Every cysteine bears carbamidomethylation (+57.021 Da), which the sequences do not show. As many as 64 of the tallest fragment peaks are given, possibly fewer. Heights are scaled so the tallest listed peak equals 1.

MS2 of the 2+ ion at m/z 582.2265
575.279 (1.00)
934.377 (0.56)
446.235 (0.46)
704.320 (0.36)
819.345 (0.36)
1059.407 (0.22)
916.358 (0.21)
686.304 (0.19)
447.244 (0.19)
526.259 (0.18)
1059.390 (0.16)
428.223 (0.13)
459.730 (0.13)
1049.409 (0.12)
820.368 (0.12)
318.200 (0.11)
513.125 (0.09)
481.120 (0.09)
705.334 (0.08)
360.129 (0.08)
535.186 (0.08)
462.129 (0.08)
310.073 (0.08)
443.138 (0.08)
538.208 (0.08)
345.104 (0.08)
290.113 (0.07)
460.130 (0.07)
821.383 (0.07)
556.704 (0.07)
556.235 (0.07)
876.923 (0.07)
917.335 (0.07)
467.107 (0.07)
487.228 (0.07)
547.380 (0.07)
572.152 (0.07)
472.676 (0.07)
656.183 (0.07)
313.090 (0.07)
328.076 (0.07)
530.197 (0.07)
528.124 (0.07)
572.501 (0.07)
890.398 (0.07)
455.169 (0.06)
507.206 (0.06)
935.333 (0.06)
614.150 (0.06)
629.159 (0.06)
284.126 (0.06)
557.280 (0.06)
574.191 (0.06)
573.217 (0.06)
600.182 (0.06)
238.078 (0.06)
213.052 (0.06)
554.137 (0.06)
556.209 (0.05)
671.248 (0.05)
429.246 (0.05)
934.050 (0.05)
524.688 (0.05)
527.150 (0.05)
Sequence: NDDDEEEAAR - 0.99
Mods: none | Chemical formula: C43H66N14O24 | Monoisotopic mass: 1162.4374 Da | Stretches of unproven order: E7-R10
Assigned peaks:
213.052 → b(2)-NH3
328.076 → b(3)-NH3
345.104 → b(3)
428.223 → y(4)-H2O
446.235 → y(4)
460.130 → b(4)
572.152 → b(5)-NH3
573.217 → parent-H2O²⁺
575.279 → y(5)
686.304 → y(6)-H2O
704.320 → y(6)
819.345 → y(7)
916.358 → y(8)-H2O
934.377 → y(8)
1049.409 → y(9)

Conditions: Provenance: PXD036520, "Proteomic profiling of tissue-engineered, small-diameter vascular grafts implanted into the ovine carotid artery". The biological material was derived from Ovis aries. The protein sample was treated with trypsin for digestion. The mass spectrometer was timsTOF Pro.